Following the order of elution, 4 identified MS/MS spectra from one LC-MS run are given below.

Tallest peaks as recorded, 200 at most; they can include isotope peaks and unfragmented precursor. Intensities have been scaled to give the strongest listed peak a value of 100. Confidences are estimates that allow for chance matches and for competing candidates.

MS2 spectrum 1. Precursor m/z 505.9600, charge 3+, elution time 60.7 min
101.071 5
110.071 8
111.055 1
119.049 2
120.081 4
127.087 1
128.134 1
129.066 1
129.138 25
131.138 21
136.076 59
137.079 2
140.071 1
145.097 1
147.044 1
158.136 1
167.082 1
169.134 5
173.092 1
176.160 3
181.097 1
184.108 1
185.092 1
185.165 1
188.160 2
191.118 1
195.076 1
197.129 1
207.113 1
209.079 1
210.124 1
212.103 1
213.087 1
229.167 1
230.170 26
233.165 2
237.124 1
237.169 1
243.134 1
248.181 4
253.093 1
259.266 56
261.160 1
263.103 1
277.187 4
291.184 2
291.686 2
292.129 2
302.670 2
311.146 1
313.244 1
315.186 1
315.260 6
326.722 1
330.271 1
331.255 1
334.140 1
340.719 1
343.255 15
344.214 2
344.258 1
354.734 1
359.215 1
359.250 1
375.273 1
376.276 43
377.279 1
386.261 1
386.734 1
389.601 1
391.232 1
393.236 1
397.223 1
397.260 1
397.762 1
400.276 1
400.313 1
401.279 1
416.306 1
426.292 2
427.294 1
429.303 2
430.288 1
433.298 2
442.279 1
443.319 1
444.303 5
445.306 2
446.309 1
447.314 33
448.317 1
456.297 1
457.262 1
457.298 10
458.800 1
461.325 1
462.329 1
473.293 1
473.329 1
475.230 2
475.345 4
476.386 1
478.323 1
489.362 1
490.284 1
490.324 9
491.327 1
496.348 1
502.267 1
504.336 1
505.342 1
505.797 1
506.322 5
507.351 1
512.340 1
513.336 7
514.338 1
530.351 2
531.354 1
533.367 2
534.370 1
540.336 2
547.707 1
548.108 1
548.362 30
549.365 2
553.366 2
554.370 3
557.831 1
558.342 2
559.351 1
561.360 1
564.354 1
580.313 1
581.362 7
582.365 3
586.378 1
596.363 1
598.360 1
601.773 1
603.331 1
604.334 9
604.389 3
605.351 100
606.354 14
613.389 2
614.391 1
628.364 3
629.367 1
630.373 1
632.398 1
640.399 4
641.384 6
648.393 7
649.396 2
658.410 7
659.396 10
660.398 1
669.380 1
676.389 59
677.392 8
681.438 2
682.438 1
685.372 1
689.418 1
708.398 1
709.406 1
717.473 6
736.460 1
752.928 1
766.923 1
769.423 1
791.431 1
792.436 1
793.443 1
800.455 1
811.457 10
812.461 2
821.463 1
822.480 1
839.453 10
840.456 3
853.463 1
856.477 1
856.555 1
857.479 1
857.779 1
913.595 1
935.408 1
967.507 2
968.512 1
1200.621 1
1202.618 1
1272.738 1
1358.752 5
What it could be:
- [TMT6plex]-LFDAYQTAK[TMT6plex] as its M+1 isotope: 0.99
Modified residues: a TMT 6/10/11-plex tag on the N-terminus and a TMT 6/10/11-plex tag on K9
Order not shown by the fragments: none
Peak labels: [(101.07, "Imm-Q"), (120.08, "Imm-F"), (128.13, "tag reporter"), (129.14, "tag reporter"), (131.14, "tag reporter"), (136.08, "Imm-Y"), (137.08, "Imm-Y isotope"), (145.10, "int. TA-CO"), (173.09, "int. TA"), (230.17, "whole tag"), (263.10, "int. FD"), (292.13, "int. YQ"), (315.26, "a1+"), (334.14, "int. FDA"), (343.26, "b1+"), (344.26, "b1+ isotope"), (359.25, "y1-NH3+"), (376.28, "y1+"), (377.28, "y1+ isotope"), (429.30, "y2-H2O+"), (430.29, "y2-NH3+"), (447.31, "y2+"), (448.32, "y2+ isotope"), (462.33, "a2+"), (490.32, "b2+"), (491.33, "b2+ isotope"), (530.35, "y3-H2O+"), (531.35, "y3-H2O+ isotope"), (548.36, "y3+"), (549.37, "y3+ isotope"), (605.35, "b3+"), (606.35, "b3+ isotope"), (648.39, "a4+"), (649.40, "a4+ isotope"), (658.41, "y4-H2O+"), (659.40, "y4-NH3+"), (660.40, "y4-NH3+ isotope"), (676.39, "b4+"), (677.39, "b4+ isotope"), (811.46, "a5+"), (812.46, "a5+ isotope"), (839.45, "b5+"), (840.46, "b5+ isotope"), (967.51, "b6+"), (968.51, "b6+ isotope")]

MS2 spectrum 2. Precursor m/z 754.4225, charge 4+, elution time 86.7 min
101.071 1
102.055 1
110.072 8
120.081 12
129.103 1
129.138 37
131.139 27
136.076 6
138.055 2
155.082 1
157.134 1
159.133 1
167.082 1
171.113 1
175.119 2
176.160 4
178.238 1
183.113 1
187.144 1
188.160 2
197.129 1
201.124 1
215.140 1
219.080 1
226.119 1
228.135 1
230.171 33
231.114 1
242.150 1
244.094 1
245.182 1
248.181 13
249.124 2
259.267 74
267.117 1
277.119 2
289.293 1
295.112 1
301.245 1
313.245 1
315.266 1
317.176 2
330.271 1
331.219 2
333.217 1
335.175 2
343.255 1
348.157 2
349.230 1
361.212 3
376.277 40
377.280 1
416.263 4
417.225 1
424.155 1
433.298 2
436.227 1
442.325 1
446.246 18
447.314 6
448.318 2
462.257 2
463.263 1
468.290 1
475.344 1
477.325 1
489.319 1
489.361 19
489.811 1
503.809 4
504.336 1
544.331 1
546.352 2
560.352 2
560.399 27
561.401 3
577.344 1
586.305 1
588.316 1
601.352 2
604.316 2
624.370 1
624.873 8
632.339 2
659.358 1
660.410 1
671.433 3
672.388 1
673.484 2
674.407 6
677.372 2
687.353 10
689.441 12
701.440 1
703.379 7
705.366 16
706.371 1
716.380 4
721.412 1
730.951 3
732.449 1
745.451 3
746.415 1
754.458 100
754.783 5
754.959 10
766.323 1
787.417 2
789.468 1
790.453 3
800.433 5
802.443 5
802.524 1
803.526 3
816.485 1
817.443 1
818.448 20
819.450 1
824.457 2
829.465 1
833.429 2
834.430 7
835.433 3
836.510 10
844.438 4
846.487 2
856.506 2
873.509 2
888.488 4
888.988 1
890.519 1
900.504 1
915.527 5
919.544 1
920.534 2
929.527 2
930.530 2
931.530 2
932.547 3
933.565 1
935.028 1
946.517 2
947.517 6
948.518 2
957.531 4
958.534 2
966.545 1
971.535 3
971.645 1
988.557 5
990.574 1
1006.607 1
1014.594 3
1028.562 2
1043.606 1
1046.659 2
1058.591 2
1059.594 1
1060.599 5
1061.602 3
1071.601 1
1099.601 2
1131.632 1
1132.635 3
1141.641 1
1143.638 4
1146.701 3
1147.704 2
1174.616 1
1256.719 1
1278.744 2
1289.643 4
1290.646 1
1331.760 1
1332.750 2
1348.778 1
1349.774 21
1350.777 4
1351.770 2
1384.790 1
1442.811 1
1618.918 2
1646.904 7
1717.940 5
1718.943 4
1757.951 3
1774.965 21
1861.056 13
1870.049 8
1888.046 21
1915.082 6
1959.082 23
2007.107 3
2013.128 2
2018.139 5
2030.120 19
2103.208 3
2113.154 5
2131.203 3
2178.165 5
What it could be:
- [TMT6plex]-TDGTTILGADDK[TMT6plex]AGLAAM[Oxidation]FEAIK[TMT6plex] as its M+2 isotope: 0.99
Modified residues: a TMT 6/10/11-plex tag on the N-terminus, a TMT 6/10/11-plex tag on K12, oxidation on M18 and a TMT 6/10/11-plex tag on K23
Order not shown by the fragments: G3-T4, A9-D10
Peak labels: [(102.06, "Imm-E"), (120.08, "Imm-F"), (129.14, "tag reporter"), (131.14, "tag reporter"), (171.11, "int. LG"), (187.14, "int. TI-CO"), (197.13, "int. TI-H2O"), (215.14, "int. TI"), (219.08, "int. AM[Oxidation]"), (230.17, "whole tag"), (242.15, "int. LGA"), (244.09, "int. GAD"), (245.18, "y2++"), (249.12, "int. FE-CO"), (267.12, "int. M[Oxidation]F-CO"), (277.12, "int. FE"), (295.11, "int. M[Oxidation]F"), (331.22, "b1+"), (348.16, "int. FEA"), (376.28, "y1+"), (377.28, "y1+ isotope"), (424.16, "int. M[Oxidation]FE"), (446.25, "b2+"), (489.36, "y2+"), (544.33, "int. DK[TMT6plex]A"), (560.40, "y3+"), (561.40, "y3+ isotope"), (586.31, "b4-H2O+"), (588.32, "int. DDK[TMT6plex]"), (601.35, "int. DK[TMT6plex]AG"), (604.32, "b4+"), (659.36, "int. ADDK[TMT6plex]"), (671.43, "y4-H2O+"), (677.37, "a5+"), (687.35, "b5-H2O+"), (689.44, "y4+"), (705.37, "b5+"), (706.37, "b5+ isotope"), (790.45, "a6+"), (800.43, "b6-H2O+"), (818.45, "b6+"), (819.45, "b6+ isotope"), (836.51, "y5+"), (919.54, "y6-CH4SO+"), (931.53, "b7+"), (971.54, "b16-NH3++"), (988.56, "b8+"), (1174.62, "b10+"), (1289.64, "b11+"), (1290.65, "b11+ isotope"), (1618.92, "a12+"), (1646.90, "b12+"), (1717.94, "b13+"), (1718.94, "b13+ isotope"), (1757.95, "b14-NH3+"), (1774.97, "b14+"), (1870.05, "b15-H2O+"), (1888.05, "b15+"), (1959.08, "b16+"), (2007.11, "y15-H2O+"), (2018.14, "y16-CH4SO+"), (2030.12, "b17+"), (2113.15, "b18-CH4SO+")]

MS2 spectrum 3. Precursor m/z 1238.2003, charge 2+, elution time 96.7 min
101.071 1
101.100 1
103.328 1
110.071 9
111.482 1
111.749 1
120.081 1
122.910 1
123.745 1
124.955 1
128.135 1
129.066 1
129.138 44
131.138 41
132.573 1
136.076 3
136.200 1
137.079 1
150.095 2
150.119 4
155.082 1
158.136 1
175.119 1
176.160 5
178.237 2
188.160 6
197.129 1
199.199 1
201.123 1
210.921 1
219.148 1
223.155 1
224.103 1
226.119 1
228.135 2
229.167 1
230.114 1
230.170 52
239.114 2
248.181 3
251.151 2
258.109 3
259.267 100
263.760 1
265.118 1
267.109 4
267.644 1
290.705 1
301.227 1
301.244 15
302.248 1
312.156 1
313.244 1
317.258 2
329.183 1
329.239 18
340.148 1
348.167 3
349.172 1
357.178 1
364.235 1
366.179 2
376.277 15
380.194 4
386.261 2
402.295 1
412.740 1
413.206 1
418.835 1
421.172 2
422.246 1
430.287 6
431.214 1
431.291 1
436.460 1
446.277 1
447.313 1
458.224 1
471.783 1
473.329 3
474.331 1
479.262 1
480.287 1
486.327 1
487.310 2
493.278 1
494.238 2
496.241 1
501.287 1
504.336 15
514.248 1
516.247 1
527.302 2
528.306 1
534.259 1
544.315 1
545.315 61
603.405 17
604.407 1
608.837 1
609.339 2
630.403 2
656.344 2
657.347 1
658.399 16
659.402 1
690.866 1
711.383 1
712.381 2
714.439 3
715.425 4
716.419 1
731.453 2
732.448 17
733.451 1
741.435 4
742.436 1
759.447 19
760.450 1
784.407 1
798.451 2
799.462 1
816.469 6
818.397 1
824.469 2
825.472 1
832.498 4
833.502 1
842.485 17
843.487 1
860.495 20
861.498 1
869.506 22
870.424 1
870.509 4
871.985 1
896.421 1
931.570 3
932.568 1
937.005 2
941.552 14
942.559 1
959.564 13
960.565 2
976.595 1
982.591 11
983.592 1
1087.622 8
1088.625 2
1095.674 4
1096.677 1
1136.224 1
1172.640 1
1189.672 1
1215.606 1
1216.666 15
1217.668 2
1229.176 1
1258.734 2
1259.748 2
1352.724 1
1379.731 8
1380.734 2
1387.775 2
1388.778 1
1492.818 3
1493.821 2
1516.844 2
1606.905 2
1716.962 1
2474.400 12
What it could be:
- [TMT6plex]-VTDLTTVQEYLLHEVQK[TMT6plex] as its M+1 isotope: 0.99
Modified residues: a TMT 6/10/11-plex tag on the N-terminus and a TMT 6/10/11-plex tag on K17
Order not shown by the fragments: none
Peak labels: [(101.07, "Imm-Q"), (110.07, "Imm-H"), (128.14, "tag reporter"), (129.14, "tag reporter"), (131.14, "tag reporter"), (136.08, "Imm-Y"), (137.08, "Imm-Y isotope"), (201.12, "int. TV"), (223.16, "int. LH-CO"), (228.14, "int. VQ"), (230.11, "int. QE-CO"), (230.17, "whole tag"), (239.11, "int. HE-CO"), (251.15, "int. LH"), (258.11, "int. QE"), (267.11, "int. HE"), (301.24, "a1+"), (302.25, "a1+ isotope"), (329.18, "int. TVQ"), (329.24, "b1+"), (348.17, "int. HEV-H2O"), (349.17, "int. HEV-H2O isotope"), (357.18, "int. VQE"), (364.24, "int. LLH"), (366.18, "int. HEV"), (376.28, "y1+"), (380.19, "int. LHE"), (402.30, "a2+"), (421.17, "int. QEY"), (430.29, "b2+"), (431.21, "int. TDLT"), (431.29, "b2+ isotope"), (458.22, "int. TVQE"), (479.26, "int. LHEV"), (486.33, "y2-H2O+"), (487.31, "y2-NH3+"), (493.28, "int. LLHE"), (494.24, "int. HEVQ"), (504.34, "y2+"), (527.30, "b3-H2O+"), (528.31, "b3-H2O+ isotope"), (534.26, "int. QEYL"), (545.32, "b3+"), (603.41, "y3+"), (604.41, "y3+ isotope"), (630.40, "a4+"), (658.40, "b4+"), (659.40, "b4+ isotope"), (714.44, "y4-H2O+"), (715.43, "y4-NH3+"), (731.45, "a5+"), (732.45, "y4+"), (733.45, "y4+ isotope"), (741.44, "b5-H2O+"), (742.44, "b5-H2O+ isotope"), (759.45, "b5+"), (760.45, "b5+ isotope"), (832.50, "a6+"), (833.50, "a6+ isotope"), (842.49, "b6-H2O+"), (843.49, "b6-H2O+ isotope"), (860.50, "b6+"), (861.50, "b6+ isotope"), (869.51, "y5+"), (870.51, "y5+ isotope"), (871.99, "b13++"), (931.57, "a7+"), (932.57, "a7+ isotope"), (941.55, "b7-H2O+"), (942.56, "b7-H2O+ isotope"), (959.56, "b7+"), (960.57, "b7+ isotope"), (982.59, "y6+"), (983.59, "y6+ isotope"), (1087.62, "b8+"), (1088.63, "b8+ isotope"), (1095.67, "y7+"), (1096.68, "y7+ isotope"), (1216.67, "b9+"), (1217.67, "b9+ isotope"), (1258.73, "y8+"), (1259.75, "y8+ isotope"), (1379.73, "b10+"), (1380.73, "b10+ isotope"), (1387.78, "y9+"), (1388.78, "y9+ isotope"), (1492.82, "b11+"), (1493.82, "b11+ isotope"), (2474.40, "prec+")]

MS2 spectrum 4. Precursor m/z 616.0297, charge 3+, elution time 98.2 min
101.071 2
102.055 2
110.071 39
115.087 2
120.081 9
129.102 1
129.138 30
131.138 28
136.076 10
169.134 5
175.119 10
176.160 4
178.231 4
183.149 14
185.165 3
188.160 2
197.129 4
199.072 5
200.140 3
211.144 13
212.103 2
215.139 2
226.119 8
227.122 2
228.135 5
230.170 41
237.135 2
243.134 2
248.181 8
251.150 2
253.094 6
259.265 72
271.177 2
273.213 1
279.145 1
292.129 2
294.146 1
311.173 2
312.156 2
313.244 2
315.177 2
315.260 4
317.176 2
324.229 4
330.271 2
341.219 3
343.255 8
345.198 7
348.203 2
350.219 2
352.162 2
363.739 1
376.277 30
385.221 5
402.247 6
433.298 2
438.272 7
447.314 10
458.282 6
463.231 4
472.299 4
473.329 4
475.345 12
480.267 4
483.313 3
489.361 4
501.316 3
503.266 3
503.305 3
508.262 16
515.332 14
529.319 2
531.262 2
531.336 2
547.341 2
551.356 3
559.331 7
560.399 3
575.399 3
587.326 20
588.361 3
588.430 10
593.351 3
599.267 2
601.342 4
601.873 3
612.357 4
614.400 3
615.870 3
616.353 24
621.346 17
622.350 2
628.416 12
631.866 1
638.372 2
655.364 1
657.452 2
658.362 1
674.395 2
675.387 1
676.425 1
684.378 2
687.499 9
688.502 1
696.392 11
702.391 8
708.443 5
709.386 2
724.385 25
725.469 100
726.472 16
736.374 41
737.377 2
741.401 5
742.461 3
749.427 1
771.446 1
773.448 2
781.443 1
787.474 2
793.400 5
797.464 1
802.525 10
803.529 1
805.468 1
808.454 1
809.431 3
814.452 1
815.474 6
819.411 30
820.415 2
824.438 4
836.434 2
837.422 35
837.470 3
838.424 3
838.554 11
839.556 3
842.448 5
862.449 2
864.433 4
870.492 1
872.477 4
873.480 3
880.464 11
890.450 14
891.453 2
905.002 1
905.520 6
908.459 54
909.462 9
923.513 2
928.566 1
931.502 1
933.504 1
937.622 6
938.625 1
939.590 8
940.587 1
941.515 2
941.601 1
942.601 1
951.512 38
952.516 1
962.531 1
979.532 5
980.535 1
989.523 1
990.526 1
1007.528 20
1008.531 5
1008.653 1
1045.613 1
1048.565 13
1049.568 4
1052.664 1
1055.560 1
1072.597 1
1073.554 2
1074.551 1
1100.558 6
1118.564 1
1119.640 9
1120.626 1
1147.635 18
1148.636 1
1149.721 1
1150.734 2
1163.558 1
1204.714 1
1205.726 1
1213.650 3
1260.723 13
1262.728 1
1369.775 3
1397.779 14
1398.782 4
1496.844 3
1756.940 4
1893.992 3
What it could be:
- [TMT6plex]-DYIDTAVIPLINIR as its M+1 isotope: 0.99
Modified residues: a TMT 6/10/11-plex tag on the N-terminus
Order not shown by the fragments: N12-I13
Peak labels: [(129.14, "tag reporter"), (131.14, "tag reporter"), (136.08, "Imm-Y"), (175.12, "y1+"), (230.17, "whole tag"), (271.18, "y2-NH3+"), (324.23, "int. IPL"), (341.22, "int. LIN"), (345.20, "b1+"), (385.22, "y3-NH3+"), (402.25, "y3+"), (438.27, "int. PLIN"), (480.27, "a2+"), (508.26, "b2+"), (515.33, "y4+"), (551.36, "int. PLINI"), (593.35, "a3+"), (621.35, "b3+"), (622.35, "b3+ isotope"), (628.42, "y5+"), (708.44, "y6-NH3+"), (725.47, "y6+"), (726.47, "y6+ isotope"), (736.37, "b4+"), (737.38, "b4+ isotope"), (809.43, "a5+"), (819.41, "b5-H2O+"), (820.42, "b5-H2O+ isotope"), (837.42, "b5+"), (838.42, "b5+ isotope"), (838.55, "y7+"), (839.56, "y7+ isotope"), (880.46, "a6+"), (890.45, "b6-H2O+"), (891.45, "b6-H2O+ isotope"), (908.46, "b6+"), (909.46, "b6+ isotope"), (937.62, "y8+"), (938.63, "y8+ isotope"), (979.53, "a7+"), (980.54, "a7+ isotope"), (989.52, "b7-H2O+"), (990.53, "b7-H2O+ isotope"), (1007.53, "b7+"), (1008.53, "b7+ isotope"), (1008.65, "y9+")]

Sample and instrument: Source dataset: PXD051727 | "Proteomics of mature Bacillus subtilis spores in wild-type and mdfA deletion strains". Taxonomy: Bacillus subtilis PY79. The sample: strain: PY79; material: mature spores; extract: high pH reversed-phase peptide fraction; fraction: 5. The proteins had been digested by trypsin. These spectra were measured on Orbitrap Fusion.